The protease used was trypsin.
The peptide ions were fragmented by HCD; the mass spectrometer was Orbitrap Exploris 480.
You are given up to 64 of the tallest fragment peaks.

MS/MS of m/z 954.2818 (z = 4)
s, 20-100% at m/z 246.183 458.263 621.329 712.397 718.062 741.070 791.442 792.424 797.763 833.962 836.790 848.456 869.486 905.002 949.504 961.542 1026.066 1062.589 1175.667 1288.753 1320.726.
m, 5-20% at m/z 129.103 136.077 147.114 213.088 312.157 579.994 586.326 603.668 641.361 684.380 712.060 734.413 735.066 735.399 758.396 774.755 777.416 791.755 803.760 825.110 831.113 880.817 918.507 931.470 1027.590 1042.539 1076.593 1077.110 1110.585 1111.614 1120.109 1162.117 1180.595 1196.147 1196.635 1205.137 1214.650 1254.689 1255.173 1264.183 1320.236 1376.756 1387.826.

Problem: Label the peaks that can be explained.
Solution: 129.103 [y1-H2O], 136.077 [imm Y], 147.114 [y1], 213.088 [int. PD], 246.183 [y2], 312.157 [int. PDV], 458.263 [y4], 579.994 [b18^3], 586.326 [b6], 603.668 [b19^3], 621.329 [y5], 641.361 [b20^3], 684.380 [b21^3], 718.062 [b22^3], 734.413 [y6], 777.416 [b16^2], 791.442 [y7], 833.962 [b17^2], 848.456 [y8], 869.486 [b18^2], 905.002 [b19^2], 949.504 [y9], 961.542 [b20^2], 1026.066 [b21^2], 1027.590 [b32^3], 1062.589 [y10], 1076.593 [b22^2], 1111.614 [b23-NH3^2], 1120.109 [b23^2], 1162.117 [b24-NH3^2], 1175.667 [y11], 1205.137 [b25-H2O^2], 1254.689 [b26-H2O^2], 1255.173 [b26-NH3^2], 1288.753 [y12], 1320.236 [b27^2], 1320.726 [b27^2 iso1], 1376.756 [b28^2], 1387.826 [y13]

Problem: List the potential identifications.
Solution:
1) TADKAVILGGDRADVALAALETSTSVLILTGGLYPDVK (confident, 99%)

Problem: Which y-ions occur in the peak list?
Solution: y1, y2, y4, y5, y6, y7, y8, y9, y10, y11, y12 and y13.

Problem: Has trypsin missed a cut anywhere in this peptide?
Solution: 2, C-terminal to K4 and R12.

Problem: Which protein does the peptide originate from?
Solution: DRTGG domain-containing protein (SAMN02745219_01242, A0A1M6EMC6, Desulfofundulus thermosubterraneus), residues 250 to 287.